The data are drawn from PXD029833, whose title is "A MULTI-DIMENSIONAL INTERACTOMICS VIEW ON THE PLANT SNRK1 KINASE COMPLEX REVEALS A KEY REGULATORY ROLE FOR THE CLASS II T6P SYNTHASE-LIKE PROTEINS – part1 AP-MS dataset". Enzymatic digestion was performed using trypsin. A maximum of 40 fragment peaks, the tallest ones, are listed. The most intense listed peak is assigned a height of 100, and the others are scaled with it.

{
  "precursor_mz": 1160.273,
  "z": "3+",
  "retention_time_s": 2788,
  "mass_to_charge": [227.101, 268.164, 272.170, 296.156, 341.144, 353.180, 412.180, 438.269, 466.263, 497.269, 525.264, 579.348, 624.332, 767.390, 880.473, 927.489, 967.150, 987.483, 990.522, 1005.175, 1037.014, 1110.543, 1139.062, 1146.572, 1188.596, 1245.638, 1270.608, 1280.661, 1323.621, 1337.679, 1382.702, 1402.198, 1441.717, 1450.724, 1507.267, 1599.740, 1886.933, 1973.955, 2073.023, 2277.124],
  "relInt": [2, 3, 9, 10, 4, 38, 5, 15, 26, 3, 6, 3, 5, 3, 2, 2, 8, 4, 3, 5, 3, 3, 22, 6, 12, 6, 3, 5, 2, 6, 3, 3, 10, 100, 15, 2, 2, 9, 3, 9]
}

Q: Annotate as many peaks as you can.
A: [(767.390, "y7+"), (880.473, "y8+ +L"), (1146.572, "y10+ +HE"), (1245.638, "y11+ +V"), (1382.702, "y12+ +H"), (1886.933, "y17+"), (1973.955, "y18+ +S"), (987.483, "y18++"), (2073.023, "y19+ +V"), (1037.014, "y19++"), (1110.543, "y20++ +F"), (2277.124, "y21+ +G"), (1139.062, "y21++"), (1188.596, "y22++ +V"), (1280.661, "y24++ +AL"), (1337.679, "y25++ +N"), (1402.198, "y26++ +E"), (1450.724, "y27++ +P"), (1507.267, "y28++ +L"), (296.156, "b3+ +[Gln->pyro-Glu]-QAI"), (353.180, "b4+ +G"), (466.263, "b5+ +L"), (579.348, "b6+ +L"), (990.522, "b10+"), (1441.717, "y27-H2O++"), (268.164, "a3+"), (438.269, "a5+"), (227.101, "PE internal"), (341.144, "PEN internal"), (412.180, "PENA internal"), (525.264, "PENAL internal"), (624.332, "PENALV internal")]

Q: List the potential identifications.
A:
* [Gln->pyro-Glu]-QAIGLLPENALVGFVSFGTQAHVHELGFSDLTK [99%]

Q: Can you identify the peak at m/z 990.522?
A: m/z 990.522 is labelled b10+, which refers to the first 10 residues (QAIGLLPENA), charge 1+.

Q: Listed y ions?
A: y7, y8, y10, y11, y12, y17, y18, y19, y20, y21, y22, y24, y25, y26, y27 and y28.

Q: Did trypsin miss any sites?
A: No missed sites.

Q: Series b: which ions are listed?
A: b3, b4, b5, b6 and b10.